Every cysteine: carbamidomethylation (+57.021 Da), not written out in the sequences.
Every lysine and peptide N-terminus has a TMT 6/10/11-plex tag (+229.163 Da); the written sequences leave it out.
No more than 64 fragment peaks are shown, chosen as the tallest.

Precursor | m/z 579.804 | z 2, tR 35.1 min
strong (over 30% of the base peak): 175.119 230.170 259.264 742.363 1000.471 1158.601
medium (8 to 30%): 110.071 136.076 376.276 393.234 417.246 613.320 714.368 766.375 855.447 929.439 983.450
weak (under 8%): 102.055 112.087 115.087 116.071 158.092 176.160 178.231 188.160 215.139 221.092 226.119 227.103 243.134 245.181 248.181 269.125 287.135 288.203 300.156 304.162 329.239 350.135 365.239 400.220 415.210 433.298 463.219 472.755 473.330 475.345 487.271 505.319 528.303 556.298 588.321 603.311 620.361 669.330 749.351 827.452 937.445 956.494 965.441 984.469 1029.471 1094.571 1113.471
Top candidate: YYGEIER
Est. probability: 99%
Mods: only the fixed ones
Molecular formula: C50[13C]4H80N11[15N]O16
Backbone bonds with an ion: 6 of 6
Protein: Spore coat protein P (cotP, P96698)
Protein positions: 98-104
Taxon: Bacillus subtilis
Stretches of unproven order: none
Fragment assignments:
y1 +R	175.12
y2 +E	304.16
y3 +I	417.25
y5 +GE	603.31
y6 +Y	766.38
b1 +Y	393.23
b2 +Y	556.30
b3 +G	613.32
b4 +E	742.36
b5 +I	855.45
y1-NH3	158.09
y2-NH3	287.14
y3-NH3	400.22
y6-NH3	749.35
a1	365.24
a2	528.30
a4	714.37
a5	827.45
precursor	1158.60
internal GEI	300.16
internal YGE	350.14
internal YGEI	463.22
imm(E)	102.06
imm(R-NH3)	112.09
imm(Y)	136.08
cleaved tag	230.17

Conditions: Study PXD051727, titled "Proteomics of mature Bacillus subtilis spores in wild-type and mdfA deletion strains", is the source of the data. Sample organism: Bacillus subtilis PY79. The sample: strain: PY79; material: mature spores; extract: high pH reversed-phase peptide fraction; fraction: 2. The sample was digested using trypsin. The instrument was Orbitrap Fusion.